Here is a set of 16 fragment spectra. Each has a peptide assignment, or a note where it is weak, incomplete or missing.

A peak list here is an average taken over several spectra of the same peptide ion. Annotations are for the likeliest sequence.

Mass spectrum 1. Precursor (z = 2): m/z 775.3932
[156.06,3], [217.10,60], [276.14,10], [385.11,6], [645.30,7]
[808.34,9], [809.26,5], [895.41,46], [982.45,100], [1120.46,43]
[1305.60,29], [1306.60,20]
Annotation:
y2 +TR 276.14
y6 808.34
y7 +S 895.41
y8 +S 982.45
y11 +SVH 1305.60
y11-NH3 2+ 645.30
a2 217.10
y6 isotope 809.26
y11 isotope 1306.60
Candidate peptides:
* MISVHSSQQIYTR - 0.90
Mods: none | Theoretical neutral mass: 1548.7719 Da | Bonds covered: 5 of 12

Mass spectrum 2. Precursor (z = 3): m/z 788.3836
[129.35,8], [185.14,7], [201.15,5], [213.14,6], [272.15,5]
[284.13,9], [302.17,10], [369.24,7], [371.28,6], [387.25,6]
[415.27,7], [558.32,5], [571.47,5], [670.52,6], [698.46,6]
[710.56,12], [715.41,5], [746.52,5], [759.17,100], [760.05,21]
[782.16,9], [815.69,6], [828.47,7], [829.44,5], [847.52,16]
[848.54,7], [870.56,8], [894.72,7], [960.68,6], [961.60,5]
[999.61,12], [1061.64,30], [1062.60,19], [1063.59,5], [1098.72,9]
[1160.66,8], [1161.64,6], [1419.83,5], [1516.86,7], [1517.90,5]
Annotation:
y2 +PR 272.15
y3 +V 371.28
y5 +AE 571.47
y6 +V 670.52
y8 +AE 870.56
y9 +E 999.61
y10 +V 1098.72
y13 +PSH 1419.83
y13 2+ 710.56
y14 +P 1516.86
y14 2+ 759.17
y15 2+ +L 815.69
y17 2+ +SA 894.72
b2-H2O 213.14
b5-H2O 558.32
b8 or b16 2+ 847.52
y14 isotope 1517.90
Candidate peptides:
* Q(deam)TSEESALPPSHVEAEVAEVPR - 0.99
Mods: deamidation on Q1 | Theoretical neutral mass: 2362.1288 Da | Bonds covered: 11 of 21

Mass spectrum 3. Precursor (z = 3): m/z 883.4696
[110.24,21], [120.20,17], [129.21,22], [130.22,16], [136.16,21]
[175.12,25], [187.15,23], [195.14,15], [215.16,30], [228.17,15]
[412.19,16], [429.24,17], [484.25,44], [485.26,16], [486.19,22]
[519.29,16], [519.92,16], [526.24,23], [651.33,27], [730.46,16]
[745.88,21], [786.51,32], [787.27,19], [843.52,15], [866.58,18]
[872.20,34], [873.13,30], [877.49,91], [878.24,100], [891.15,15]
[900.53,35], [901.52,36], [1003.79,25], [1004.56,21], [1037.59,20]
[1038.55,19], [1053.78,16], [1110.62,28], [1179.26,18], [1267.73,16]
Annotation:
y1 +R 175.12
y4 +PVI 484.25
y6 +FV 730.46
y7 +L 843.52
y8 +G 900.53
y9 +H 1037.59
y9 2+ 519.29
y11 +TE 1267.73
y19 2+ 1053.78
y20 2+ +N 1110.62
y21 2+ +H 1179.26
y21 3+ 786.51
b3 +QYH 429.24
b3 2+ 215.16
b3-NH3 412.19
b4-NH3 526.24
precursor-H2O 3+ 877.49
Imm-H 110.24
Imm-F 120.20
Imm-Y 136.16
y4 isotope 485.26
Candidate peptides:
* QYHNVNIN(deam)VAVQTEHGLFVPVIR - 0.30
* QYHNVN(deam)INVAVQTEHGLFVPVIR - 0.30
* QYHNVNINVAVQ(deam)TEHGLFVPVIR - 0.25
* QYHN(deam)VNINVAVQTEHGLFVPVIR - 0.10

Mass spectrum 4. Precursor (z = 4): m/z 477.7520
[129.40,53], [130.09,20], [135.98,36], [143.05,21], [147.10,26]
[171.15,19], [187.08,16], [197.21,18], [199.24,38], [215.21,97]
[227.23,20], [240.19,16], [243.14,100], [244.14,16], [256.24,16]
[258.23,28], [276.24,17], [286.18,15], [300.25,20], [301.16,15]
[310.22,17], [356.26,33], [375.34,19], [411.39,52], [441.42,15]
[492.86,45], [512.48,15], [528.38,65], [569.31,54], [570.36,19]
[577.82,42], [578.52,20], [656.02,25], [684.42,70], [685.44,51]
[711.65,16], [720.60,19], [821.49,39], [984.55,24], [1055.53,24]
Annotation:
y1 +K 147.10
y2 +E 276.24
y3 +V 375.34
y5 +GH 569.31
y6 +N(deam) 684.42
y7 +H 821.49
y7 2+ 411.39
y8 +Y 984.55
y8 2+ 492.86
y9 +A 1055.53
y9 2+ 528.38
y10 2+ +V 577.82
y12 2+ +GV 656.02
y13 2+ +E 720.60
b2 +LE 243.14
b3 +L 356.26
y1-NH3 130.09
y2-H2O 258.23
a2 215.21
Imm-Y 135.98
y5 isotope 570.36
Candidate peptides:
* LELLEGVVAYHN(deam)GHVEK - 0.99
Mods: deamidation on N12 | Theoretical neutral mass: 1906.9789 Da | Bonds covered: 13 of 16

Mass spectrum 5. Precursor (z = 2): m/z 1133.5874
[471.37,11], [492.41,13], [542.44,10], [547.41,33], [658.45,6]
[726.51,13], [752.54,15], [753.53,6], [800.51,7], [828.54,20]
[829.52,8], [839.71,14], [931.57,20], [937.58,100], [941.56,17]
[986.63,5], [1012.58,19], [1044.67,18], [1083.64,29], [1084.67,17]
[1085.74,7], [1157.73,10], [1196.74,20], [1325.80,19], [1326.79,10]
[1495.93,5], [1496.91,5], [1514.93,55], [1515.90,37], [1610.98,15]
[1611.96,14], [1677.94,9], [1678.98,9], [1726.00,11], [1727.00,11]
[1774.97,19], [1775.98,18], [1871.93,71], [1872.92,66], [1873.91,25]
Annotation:
y5 547.41
y9 931.57
y10 +L 1044.67
y11 +I 1157.73
y14 +PEM 1514.93
y15 +Y 1677.94
y15 2+ 839.71
y16 +P 1774.97
y17 +P 1871.93
b5 492.41
b7 +PY 752.54
y6-H2O 658.45
b7 isotope 753.53
y14 isotope 1515.90
y15 isotope 1678.98
y16 isotope 1775.98
y17 isotope 1872.92
Candidate peptides:
* PSPIPPYPEMILAAIEGLDDK - 0.90
Mods: none | Theoretical neutral mass: 2265.1603 Da | Bonds covered: 8 of 20 | Protein: HMG-Y-related protein A (HMGIY2, Q9FYS5) | Taxon: Zea mays

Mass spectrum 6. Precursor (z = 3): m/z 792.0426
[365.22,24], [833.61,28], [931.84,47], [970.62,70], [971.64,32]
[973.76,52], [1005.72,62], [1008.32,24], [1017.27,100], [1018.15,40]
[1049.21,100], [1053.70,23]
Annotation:
y9 970.62
y16 2+ 931.84
y17 2+ +F 1005.72
y18 2+ +S 1049.21
b3 +NYS 365.22
y9 isotope 971.64
Candidate peptides:
* NYSFEEVNHHM(ox)PEQLATIAK - 0.90
Mods: oxidation on M11 | Theoretical neutral mass: 2373.1059 Da | Bonds covered: 4 of 19

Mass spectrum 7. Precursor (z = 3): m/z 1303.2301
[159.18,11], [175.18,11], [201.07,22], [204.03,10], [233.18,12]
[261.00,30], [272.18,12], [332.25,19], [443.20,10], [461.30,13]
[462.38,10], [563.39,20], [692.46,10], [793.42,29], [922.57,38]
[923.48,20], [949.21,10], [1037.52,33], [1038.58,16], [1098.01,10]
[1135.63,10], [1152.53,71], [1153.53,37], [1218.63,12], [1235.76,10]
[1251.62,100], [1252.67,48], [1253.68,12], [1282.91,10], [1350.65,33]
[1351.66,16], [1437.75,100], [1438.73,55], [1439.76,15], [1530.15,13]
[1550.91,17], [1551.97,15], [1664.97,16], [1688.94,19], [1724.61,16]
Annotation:
y1 +R 175.18
y5 563.39
y6 +E 692.46
y7 +T 793.42
y8 +E 922.57
y9 +D 1037.52
y10 +D 1152.53
y11 +V 1251.62
y12 +V 1350.65
y13 +S 1437.75
y14 +I 1550.91
y15 +N 1664.97
y26 2+ 1530.15
y29 2+ +STE 1688.94
y30 2+ +A 1724.61
b2 +ME 261.00
b3 +A 332.25
b4 +E 461.30
y10-NH3 1135.63
b4-H2O 443.20
a2 233.18
Imm-W 159.18
y8 isotope 923.48
y9 isotope 1038.58
y10 isotope 1153.53
y11 isotope 1252.67
y12 isotope 1351.66
y13 isotope 1438.73
y14 isotope 1551.97
Candidate peptides:
* MEAEASTENEC(cam)PVHLDN(deam)EWNISVVDDETETSSIR - 0.50
* MEAEASTEN(deam)EC(cam)PVHLDNEWNISVVDDETETSSIR - 0.40
* MEAEASTENEC(cam)PVHLDNEWN(deam)ISVVDDETETSSIR - 0.10

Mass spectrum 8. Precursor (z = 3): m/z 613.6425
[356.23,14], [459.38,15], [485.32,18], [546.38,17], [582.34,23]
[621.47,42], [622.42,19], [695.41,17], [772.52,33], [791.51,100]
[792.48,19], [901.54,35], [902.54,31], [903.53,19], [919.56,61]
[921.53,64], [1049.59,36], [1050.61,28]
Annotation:
y8 919.56
b5 621.47
b9 1049.59
y4-H2O 485.32
y7-H2O 772.52
b5 isotope 622.42
b9 isotope 1050.61
Candidate peptides:
* LLHQEGELEATDIENK - 0.60
* something else - 0.40

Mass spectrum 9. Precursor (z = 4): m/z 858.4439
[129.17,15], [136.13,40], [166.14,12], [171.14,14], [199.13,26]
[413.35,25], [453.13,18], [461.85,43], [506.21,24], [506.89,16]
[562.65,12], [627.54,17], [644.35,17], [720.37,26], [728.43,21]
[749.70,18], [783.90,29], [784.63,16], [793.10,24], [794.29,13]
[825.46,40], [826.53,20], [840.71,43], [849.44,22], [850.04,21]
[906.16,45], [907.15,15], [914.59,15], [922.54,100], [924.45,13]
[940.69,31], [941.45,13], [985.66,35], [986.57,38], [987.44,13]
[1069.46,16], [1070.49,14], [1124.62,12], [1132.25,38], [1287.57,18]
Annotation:
y6 728.43
y7 +P 825.46
y7 2+ 413.35
y8 +P 922.54
y8 2+ 461.85
y9 +M(ox) 1069.46
y15 2+ 924.45
b7 720.37
b10 2+ +PGH 506.21
b11 +I 1124.62
b12 +Y 1287.57
b12 2+ 644.35
b14 2+ +PL 749.70
b15 2+ +S 793.10
b16 2+ +L 849.44
b17 2+ +L 906.16
b20 2+ +C(cam)YE 1132.25
y1-H2O 129.17
b15-H2O 2+ 783.90
b16-H2O 2+ 840.71
a2 199.13
Imm-Y 136.13
y7 isotope 826.53
Candidate peptides:
* LLEHAGVPGHIYPLSLLC(cam)YEVM(ox)PPPQQVEK - 0.90
Mods: carbamidomethylation on C18 and oxidation on M22 | Theoretical neutral mass: 3429.7465 Da | Bonds covered: 13 of 29

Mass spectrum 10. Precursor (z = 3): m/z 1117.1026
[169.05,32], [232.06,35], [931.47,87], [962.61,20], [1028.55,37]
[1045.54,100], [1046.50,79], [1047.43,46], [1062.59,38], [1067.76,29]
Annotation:
y2 +GR 232.06
y9 931.47
y10 +N 1045.54
b9 1062.59
y10 isotope 1046.50
Candidate peptides:
* LHDDHN(deam)DVDNAS(ph)EGGSM(ox)ANDLNDAGDINNGR - 0.15
* LHDDHNDVDNAS(ph)EGGSM(ox)ANDLNDAGDINN(deam)GR - 0.15
* LHDDHNDVDN(deam)AS(ph)EGGSM(ox)ANDLNDAGDINNGR - 0.10
* LHDDHNDVDNAS(ph)EGGSM(ox)AN(deam)DLNDAGDINNGR - 0.05
* something else - 0.55

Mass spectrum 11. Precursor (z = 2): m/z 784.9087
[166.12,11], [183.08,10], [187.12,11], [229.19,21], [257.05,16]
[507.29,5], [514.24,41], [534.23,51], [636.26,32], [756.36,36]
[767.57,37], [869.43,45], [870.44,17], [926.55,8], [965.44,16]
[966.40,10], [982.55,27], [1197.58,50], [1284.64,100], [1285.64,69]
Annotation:
y4 514.24
y6 +LE 756.36
y7 +L 869.43
y8 +L 982.55
y10 +TN 1197.58
y11 +S 1284.64
b8 926.55
y8-NH3 965.44
a2 257.05
y7 isotope 870.44
y8-NH3 isotope 966.40
y11 isotope 1285.64
Candidate peptides:
* M(ox)HSTNLLLEEPIR - 0.99
Mods: oxidation on M1 | Theoretical neutral mass: 1567.8028 Da | Bonds covered: 7 of 12

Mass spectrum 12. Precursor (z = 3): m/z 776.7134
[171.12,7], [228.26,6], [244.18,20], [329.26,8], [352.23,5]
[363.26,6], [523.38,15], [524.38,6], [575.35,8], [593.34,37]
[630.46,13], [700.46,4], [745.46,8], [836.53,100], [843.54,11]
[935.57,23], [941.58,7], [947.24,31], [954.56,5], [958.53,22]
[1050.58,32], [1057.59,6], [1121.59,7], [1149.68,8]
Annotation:
y2 +PK 244.18
y5 +AAH 523.38
y8 +PTD 836.53
y9 +V 935.57
y10 +D 1050.58
y11 +V 1149.68
y11 2+ 575.35
y18 2+ 947.24
y3-H2O 363.26
b7-H2O 700.46
y5 isotope 524.38
Candidate peptides:
* NGTYPQGSFLNVDVPTDAAHPK - 0.90
Mods: none | Theoretical neutral mass: 2327.1182 Da | Bonds covered: 7 of 21

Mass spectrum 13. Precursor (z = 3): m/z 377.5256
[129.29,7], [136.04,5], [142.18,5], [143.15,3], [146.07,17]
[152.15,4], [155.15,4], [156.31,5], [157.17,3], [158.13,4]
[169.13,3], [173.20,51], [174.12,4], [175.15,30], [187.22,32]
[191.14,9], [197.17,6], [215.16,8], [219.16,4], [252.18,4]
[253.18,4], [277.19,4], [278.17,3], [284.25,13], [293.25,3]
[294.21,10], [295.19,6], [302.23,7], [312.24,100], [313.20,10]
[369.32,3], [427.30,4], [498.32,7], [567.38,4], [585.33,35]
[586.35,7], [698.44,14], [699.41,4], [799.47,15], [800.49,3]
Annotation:
y1 +R 175.15
y2 +H 312.24
y3 +D 427.30
y4 +A 498.32
y5 +S 585.33
y5 2+ 293.25
y6 +L 698.44
y7 +T 799.47
b2 +MS 219.16
y1-NH3 158.13
y2-H2O 294.21
y5-H2O 2+ 284.25
a2 191.14
y5 isotope 586.35
y6 isotope 699.41
y7 isotope 800.49
Candidate peptides:
* MSLTLSADHR - 0.99
Mods: none | Theoretical neutral mass: 1129.5550 Da | Bonds covered: 8 of 9

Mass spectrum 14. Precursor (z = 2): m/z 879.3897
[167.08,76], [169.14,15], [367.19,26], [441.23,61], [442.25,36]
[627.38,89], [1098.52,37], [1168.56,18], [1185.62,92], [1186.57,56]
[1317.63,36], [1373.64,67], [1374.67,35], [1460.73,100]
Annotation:
y3 +YMK 441.23
y5 +AD 627.38
y9 1098.52
y10 +S 1185.62
y12 +GM 1373.64
y13 +S 1460.73
b13 1317.63
y10-NH3 1168.56
b2-H2O 167.08
b4-H2O 367.19
y10 isotope 1186.57
y12 isotope 1374.67
Candidate peptides:
* PSISGMSDQEVADYMK - 0.90
Mods: none | Theoretical neutral mass: 1756.7648 Da | Bonds covered: 6 of 15

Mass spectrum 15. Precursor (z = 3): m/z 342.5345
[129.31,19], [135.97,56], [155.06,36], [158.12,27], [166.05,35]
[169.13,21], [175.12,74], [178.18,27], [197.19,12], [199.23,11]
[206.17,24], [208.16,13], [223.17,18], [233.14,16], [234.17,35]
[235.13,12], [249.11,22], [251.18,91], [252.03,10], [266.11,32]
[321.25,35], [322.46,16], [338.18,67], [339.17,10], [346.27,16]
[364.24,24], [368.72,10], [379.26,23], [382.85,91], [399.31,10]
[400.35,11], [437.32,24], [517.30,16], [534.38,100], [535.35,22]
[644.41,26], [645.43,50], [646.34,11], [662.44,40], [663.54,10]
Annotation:
y1 +R 175.12
y2 +Y 338.18
y3 +V 437.32
y4 +P 534.38
y5 +Q 662.44
y6 2+ +H 400.35
b3 +LLH 364.24
y1-NH3 158.12
y4-NH3 517.30
b3-H2O 346.27
a2 199.23
Imm-Y 135.97
y4 isotope 535.35
y5 isotope 663.54
Candidate peptides:
* LLHQPVYR - 0.99
Mods: none | Theoretical neutral mass: 1024.5818 Da | Bonds covered: 6 of 7

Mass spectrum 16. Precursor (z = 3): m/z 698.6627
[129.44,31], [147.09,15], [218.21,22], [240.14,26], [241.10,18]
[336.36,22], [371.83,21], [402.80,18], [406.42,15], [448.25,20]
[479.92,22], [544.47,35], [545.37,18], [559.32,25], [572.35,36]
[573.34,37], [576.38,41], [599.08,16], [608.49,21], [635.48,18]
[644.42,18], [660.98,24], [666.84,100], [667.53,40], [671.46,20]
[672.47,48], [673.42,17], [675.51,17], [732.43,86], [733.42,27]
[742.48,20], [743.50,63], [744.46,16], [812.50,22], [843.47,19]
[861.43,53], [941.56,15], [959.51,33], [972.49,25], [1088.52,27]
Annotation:
y1 +K 147.09
y2 +A 218.21
y4 +DD 448.25
y5 +Q 576.38
y6 +V 675.51
y7 +G 732.43
y8 +E 861.43
y5-NH3 559.32
y8-H2O 843.47
y9-NH3 972.49
y15-H2O 2+ 812.50
b5-H2O 572.35
b5-NH3 573.34
b6-H2O 671.46
b7-H2O 742.48
b9-H2O 2+ 479.92
b10-NH3 1088.52
b10-H2O 2+ 544.47
b11-H2O 2+ 608.49
y7 isotope 733.42
Candidate peptides:
* QPVQHVASEEQEGVQDDAK - 0.99
Mods: none | Theoretical neutral mass: 2092.9661 Da | Bonds covered: 7 of 18

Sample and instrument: Sample species: Zea mays. Method used for fragmentation: HCD. MS2 resolution: low (0.5 m/z tolerance).